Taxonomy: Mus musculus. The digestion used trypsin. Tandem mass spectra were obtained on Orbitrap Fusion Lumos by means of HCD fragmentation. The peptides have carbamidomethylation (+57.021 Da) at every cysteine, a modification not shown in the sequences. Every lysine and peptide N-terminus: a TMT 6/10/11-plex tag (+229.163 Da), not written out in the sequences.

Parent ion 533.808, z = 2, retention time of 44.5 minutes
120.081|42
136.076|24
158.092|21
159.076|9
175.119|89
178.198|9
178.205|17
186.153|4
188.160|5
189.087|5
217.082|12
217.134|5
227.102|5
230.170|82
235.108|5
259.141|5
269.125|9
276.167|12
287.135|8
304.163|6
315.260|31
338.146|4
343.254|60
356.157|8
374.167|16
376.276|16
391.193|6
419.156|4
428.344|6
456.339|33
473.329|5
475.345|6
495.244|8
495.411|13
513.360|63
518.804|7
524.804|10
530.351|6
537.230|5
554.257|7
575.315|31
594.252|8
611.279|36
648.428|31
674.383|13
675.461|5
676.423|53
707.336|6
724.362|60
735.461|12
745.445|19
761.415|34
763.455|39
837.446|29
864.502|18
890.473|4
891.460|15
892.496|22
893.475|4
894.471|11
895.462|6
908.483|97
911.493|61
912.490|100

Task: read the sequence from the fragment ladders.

Converting the precursor at m/z 533.808 (2+) to neutral mass gives 1065.601 Da.

y series read C-terminus first; origin at water plus a proton (19.018):
y1 175.119: +156.101 = R
y2 304.163: +129.044 = E
y3 391.193: +87.030 = S
y4 554.257: +163.064 = Y
y5 611.279: +57.022 = G
y6 724.362: +113.083 = L/I
Gap between the last y ion and the whole peptide (MH+): 342.25 = L/I with the terminal +229.16

b ions: N-terminus first, starting mass one proton (1.007):
b1 343.254: +342.247 = L/I with the terminal +229.16
b2 456.339: +113.085 = L/I
b3 513.360: +57.021 = G
b4 676.423: +163.063 = Y
b5 763.455: +87.032 = S
b6 892.496: +129.041 = E
MH+ - H2O - last b ion: 156.10 = R

The peptide assignment is LIGYSER, for which the calculated mass is 1065.602 Da. Caveat: nothing in these steps tells L from I.

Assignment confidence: 99%
Fragment annotation: [(175.119, "y1"), (304.163, "y2"), (391.193, "y3"), (554.257, "y4"), (611.279, "y5"), (724.362, "y6"), (343.254, "b1"), (456.339, "b2"), (513.360, "b3"), (676.423, "b4"), (763.455, "b5"), (892.496, "b6"), (158.092, "y1-NH3"), (287.135, "y2-NH3"), (374.167, "y3-NH3"), (537.230, "y4-NH3"), (594.252, "y5-NH3"), (707.336, "y6-NH3"), (745.445, "b5-H2O"), (315.260, "a1"), (428.344, "a2"), (648.428, "a4"), (735.461, "a5"), (864.502, "a6"), (524.804, "precursor-H2O++"), (189.087, "int SE-CO"), (217.082, "int SE"), (136.076, "immonium Y"), (230.170, "intact tag")]